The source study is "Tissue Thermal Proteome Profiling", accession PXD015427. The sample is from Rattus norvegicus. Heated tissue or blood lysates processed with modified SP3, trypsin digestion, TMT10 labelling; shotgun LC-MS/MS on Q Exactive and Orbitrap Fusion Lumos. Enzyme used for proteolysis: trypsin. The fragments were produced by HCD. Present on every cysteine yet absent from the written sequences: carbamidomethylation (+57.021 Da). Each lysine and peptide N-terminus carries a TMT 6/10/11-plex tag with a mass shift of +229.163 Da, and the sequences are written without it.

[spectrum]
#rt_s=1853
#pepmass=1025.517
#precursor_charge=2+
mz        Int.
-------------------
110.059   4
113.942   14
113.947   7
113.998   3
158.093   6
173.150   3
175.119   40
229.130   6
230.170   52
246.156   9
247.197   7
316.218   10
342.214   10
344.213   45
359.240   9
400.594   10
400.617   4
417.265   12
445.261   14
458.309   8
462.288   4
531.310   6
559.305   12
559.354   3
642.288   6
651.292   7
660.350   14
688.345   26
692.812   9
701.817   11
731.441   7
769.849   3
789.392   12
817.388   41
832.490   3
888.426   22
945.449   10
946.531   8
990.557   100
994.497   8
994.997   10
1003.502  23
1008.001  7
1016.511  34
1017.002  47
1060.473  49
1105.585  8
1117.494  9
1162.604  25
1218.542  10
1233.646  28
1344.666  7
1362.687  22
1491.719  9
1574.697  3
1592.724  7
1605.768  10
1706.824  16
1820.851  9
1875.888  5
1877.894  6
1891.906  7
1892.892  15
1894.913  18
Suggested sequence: NTNEEAGDGTTTATVLAR
Confidence: 0.99
Other contenders: nothing close
Modifications: only the fixed ones
Chemical formula: C80[13C]4H141N24[15N]O34
Matched intensity: 78%
Bonds covered: 16 of 17
Specificity: one end was not made by the enzyme
Order not shown by the fragments: T12-A13
Fragment annotation: y1 (175.119), y2 (246.156), y3 (359.240), y4 (458.309), y5 (559.354), y7 (731.441), y8 (832.490), y10 (990.557), y11 (1105.585), y12 (1162.604), y13 (1233.646), y14 (1362.687), y15 (1491.719), y16 (1605.768), y17 (1706.824), b1 (344.213), b2 (445.261), b3 (559.305), b4 (688.345), b5 (817.388), b6 (888.426), b7 (945.449), b8 (1060.473), b9 (1117.494), b10 (1218.542), b14 (1592.724), y1-NH3 (158.093), y2-NH3 (229.130), y3-NH3 (342.214), y14-H2O (1344.666), a1 (316.218), a2 (417.265), a3 (531.310), a4 (660.350), a5 (789.392), p-H2O^2 (1016.511), p-NH3^2 (1017.002), whole tag (230.170)